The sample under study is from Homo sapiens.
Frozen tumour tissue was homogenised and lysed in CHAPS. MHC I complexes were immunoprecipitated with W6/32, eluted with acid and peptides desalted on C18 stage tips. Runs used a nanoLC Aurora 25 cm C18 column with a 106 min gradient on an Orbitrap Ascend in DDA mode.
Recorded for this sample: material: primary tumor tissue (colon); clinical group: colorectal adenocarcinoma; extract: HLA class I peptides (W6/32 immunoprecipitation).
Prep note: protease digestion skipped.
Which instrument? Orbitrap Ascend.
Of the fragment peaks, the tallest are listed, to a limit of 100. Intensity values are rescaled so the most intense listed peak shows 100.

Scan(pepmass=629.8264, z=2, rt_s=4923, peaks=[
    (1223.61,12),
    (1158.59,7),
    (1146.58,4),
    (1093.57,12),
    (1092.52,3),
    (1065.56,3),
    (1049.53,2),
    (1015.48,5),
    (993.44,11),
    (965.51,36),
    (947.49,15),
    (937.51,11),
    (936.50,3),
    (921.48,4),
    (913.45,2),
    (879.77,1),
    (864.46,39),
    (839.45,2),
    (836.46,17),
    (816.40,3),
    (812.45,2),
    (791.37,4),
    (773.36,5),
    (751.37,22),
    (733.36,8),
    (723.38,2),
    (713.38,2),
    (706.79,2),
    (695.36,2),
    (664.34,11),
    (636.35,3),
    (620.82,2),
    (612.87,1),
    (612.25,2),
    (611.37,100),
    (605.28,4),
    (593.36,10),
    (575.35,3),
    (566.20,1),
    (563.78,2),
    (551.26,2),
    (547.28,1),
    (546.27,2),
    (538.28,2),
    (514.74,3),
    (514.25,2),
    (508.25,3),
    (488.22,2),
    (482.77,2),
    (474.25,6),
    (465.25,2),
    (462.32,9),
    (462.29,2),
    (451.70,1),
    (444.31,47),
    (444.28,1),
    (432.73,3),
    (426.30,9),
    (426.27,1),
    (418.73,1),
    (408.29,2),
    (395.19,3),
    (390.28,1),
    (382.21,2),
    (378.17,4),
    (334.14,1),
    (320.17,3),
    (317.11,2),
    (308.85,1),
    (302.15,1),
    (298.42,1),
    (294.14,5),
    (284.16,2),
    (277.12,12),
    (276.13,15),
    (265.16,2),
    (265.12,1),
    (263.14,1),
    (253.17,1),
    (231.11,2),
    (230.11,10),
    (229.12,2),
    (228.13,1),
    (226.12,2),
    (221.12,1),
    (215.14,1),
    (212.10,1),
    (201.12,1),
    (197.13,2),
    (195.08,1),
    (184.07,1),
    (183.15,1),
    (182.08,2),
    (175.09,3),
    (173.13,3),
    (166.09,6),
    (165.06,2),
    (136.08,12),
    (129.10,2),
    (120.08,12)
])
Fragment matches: Imm-F 120.08; Imm-Y 136.08; y1 166.09; b5^2 276.13; y2-NH3 277.12; y2 294.14; b2 320.17; y3-NH3 378.17; y3 395.19; b8^2 432.73; b9-H2O^2 474.25; b10-H2O^2 538.28; b10^2 547.28; b5 551.26; parent-H2O^2 620.82; a6 636.35; b6 664.34; a7 723.38; b7-H2O 733.36; b7 751.37; a8 836.46; b8 864.46; a9 937.51; b9-H2O 947.49; b9 965.51; b10 1093.57
Call: YRSGSLSLTQF
Confidence: 0.99
Other candidates: nothing close
Formula: C56H87N15O18 | Error: +2.3 ppm | Matched intensity: 43% | Backbone bonds with an ion: 7 of 10 | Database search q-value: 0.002 | From protein: Desmoplakin (DSP, P15924) | Residues: 2547-2557 | Measured neutral mass: 1257.638 Da | Residues the ladder does not order: Y1-R2, S3-S5